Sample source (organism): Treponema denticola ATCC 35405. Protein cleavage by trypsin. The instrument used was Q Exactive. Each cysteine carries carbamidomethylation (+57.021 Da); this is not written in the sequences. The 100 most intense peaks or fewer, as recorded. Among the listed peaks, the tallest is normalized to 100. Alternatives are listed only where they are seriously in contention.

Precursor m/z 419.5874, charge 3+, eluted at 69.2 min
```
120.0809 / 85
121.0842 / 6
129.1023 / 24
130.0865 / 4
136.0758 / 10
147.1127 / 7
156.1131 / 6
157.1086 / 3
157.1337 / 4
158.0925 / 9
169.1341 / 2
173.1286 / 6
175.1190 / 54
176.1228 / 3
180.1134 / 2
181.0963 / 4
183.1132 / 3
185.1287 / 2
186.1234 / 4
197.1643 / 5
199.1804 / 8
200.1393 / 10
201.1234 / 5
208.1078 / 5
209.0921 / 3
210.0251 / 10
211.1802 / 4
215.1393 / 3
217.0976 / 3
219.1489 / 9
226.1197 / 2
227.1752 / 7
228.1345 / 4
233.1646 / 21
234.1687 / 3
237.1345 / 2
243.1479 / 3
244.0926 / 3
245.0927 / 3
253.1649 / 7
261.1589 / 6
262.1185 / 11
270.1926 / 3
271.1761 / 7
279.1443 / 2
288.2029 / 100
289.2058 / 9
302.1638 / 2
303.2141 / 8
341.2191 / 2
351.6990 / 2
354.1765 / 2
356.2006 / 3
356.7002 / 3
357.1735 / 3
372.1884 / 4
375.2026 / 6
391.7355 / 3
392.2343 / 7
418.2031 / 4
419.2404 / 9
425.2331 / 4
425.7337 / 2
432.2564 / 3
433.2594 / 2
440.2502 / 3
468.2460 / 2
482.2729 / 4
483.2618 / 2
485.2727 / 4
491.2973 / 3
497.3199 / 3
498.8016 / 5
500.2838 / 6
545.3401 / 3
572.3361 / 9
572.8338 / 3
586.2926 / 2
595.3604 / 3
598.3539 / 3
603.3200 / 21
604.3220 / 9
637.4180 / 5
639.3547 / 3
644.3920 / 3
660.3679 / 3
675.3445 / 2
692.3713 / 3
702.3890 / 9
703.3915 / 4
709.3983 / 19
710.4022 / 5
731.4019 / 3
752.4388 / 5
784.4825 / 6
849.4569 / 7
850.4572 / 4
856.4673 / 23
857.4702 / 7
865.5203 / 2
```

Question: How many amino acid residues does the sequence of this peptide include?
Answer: It contains 10 residues.

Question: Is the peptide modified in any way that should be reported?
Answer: None.

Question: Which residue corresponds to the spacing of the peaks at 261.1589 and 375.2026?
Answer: The match is asparagine (N): gap 114.0437, residue mass 114.0429.

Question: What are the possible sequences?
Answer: IFNLLRPDIR
Reliability: confident

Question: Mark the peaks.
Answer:
immonium F	120.08
immonium F isotope	121.08
y1-H2O	157.11
y1-NH3	158.09
y1	175.12
y1 isotope	176.12
int. LL-CO	199.18
int. NL-CO	200.14
int. LL	227.18
int. NL	228.13
a2	233.16
a2 isotope	234.17
b2-H2O	243.15
b2	261.16
int. FN	262.12
y2-H2O	270.19
y2-NH3	271.18
y2	288.20
y2 isotope	289.21
int. NLL	341.22
b3	375.20
y4-H2O	482.27
y4-NH3	483.26
int. NLLR	497.32
y8++	498.80
y4	500.28
y9++	572.34
y9++ isotope	572.83
y5-NH3	639.35
y6-NH3	752.44
y7-NH3	865.52

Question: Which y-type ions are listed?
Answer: y1, y2, y4, y8 and y9.

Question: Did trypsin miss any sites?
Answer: No.

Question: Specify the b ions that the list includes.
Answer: b2 and b3.

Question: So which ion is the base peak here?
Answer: The peak at m/z 288.2029 belongs to y2, i.e. the last 2 residues (IR), charge 1+.